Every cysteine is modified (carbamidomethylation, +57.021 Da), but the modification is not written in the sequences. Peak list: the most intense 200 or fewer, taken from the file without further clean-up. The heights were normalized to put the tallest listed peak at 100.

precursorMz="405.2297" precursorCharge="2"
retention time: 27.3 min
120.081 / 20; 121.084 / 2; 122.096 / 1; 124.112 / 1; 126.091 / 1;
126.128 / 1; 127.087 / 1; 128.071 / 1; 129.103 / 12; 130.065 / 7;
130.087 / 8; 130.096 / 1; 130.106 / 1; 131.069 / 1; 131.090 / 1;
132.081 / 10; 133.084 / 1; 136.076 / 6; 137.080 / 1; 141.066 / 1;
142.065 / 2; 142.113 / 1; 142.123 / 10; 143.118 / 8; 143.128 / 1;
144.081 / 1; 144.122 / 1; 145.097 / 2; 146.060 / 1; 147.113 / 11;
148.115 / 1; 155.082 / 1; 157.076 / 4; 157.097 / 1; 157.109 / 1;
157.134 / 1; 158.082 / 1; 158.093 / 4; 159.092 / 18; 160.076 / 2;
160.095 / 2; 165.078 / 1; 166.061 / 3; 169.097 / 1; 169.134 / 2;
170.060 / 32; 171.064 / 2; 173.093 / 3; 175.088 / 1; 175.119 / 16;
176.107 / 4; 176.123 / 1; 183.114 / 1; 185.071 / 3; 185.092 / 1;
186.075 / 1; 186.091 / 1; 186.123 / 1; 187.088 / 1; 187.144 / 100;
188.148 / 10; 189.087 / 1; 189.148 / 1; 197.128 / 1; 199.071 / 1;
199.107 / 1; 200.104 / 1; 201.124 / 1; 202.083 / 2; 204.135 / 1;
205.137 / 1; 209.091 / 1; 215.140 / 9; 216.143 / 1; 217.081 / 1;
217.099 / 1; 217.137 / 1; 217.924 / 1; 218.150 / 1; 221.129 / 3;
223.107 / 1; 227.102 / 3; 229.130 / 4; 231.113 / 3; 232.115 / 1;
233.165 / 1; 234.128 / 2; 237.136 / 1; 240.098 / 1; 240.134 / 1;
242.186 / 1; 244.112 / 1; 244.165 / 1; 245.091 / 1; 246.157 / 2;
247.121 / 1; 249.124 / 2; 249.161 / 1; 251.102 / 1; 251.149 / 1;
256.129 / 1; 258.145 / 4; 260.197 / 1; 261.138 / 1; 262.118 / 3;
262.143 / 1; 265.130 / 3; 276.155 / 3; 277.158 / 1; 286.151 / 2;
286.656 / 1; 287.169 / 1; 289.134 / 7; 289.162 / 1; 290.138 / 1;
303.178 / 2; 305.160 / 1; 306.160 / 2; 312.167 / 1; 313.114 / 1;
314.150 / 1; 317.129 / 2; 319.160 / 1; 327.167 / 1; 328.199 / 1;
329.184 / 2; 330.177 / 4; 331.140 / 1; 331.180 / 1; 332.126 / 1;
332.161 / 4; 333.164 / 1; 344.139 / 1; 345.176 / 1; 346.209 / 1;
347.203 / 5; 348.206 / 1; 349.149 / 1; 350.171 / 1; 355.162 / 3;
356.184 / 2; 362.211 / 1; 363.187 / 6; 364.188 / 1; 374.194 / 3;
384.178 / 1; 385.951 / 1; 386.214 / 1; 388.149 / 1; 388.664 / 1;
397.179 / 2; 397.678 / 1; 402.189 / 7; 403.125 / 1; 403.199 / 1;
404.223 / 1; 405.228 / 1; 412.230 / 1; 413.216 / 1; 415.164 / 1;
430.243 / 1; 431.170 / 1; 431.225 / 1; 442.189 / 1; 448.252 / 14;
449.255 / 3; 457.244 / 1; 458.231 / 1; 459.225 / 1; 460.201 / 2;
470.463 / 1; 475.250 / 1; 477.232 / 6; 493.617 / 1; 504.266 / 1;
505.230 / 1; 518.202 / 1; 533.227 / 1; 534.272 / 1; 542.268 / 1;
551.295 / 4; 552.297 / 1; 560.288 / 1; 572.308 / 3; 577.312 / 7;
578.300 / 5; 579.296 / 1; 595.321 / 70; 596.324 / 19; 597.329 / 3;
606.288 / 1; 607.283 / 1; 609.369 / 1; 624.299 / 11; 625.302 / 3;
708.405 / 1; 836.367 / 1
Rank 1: TIFTTAR, confident
Modified residues: none
Formula: C36H60N10O11
Bond coverage: 6 of 6
Precursor neutral mass: 808.445 Da
Order taken from the database: none
Marked peaks: 175.119 y1, 246.157 y2, 347.203 y3, 448.252 y4, 595.321 y5, 708.405 y6, 215.140 b2, 362.211 b3, 157.109 y1-H2O, 158.093 y1-NH3, 229.130 y2-NH3, 330.177 y3-NH3, 430.243 y4-H2O, 431.225 y4-NH3, 577.312 y5-H2O, 578.300 y5-NH3, 289.162 y5-H2O(2+), 197.128 b2-H2O, 187.144 a2, 405.228 prec(2+), 145.097 TA-CO internal, 155.082 TA-H2O internal, 173.093 TA internal, 221.129 FT-CO internal, 231.113 FT-H2O internal, 249.124 FT internal, 332.161 FTT-H2O internal, 350.171 FTT internal, 120.081 imm(F), 121.084 imm(F) 13C, 176.123 y1 13C, 188.148 a2 13C, 216.143 b2 13C, 232.115 FT-H2O internal 13C, 331.180 y3-NH3 13C, 333.164 FTT-H2O internal 13C, 348.206 y3 13C, 449.255 y4 13C, 596.324 y5 13C, 597.329 y5 13C2

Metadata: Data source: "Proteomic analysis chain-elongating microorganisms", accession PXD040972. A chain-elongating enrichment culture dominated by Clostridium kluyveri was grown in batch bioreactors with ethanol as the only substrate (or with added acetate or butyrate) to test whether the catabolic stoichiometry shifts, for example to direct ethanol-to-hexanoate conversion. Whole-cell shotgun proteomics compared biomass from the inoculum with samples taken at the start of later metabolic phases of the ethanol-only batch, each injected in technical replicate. Sample details: organism: Clostridium kluyveri-dominated enrichment culture; material: cell pellet; medium: mineral medium. Digested with trypsin. Fragmentation by HCD; spectra measured on Q Exactive.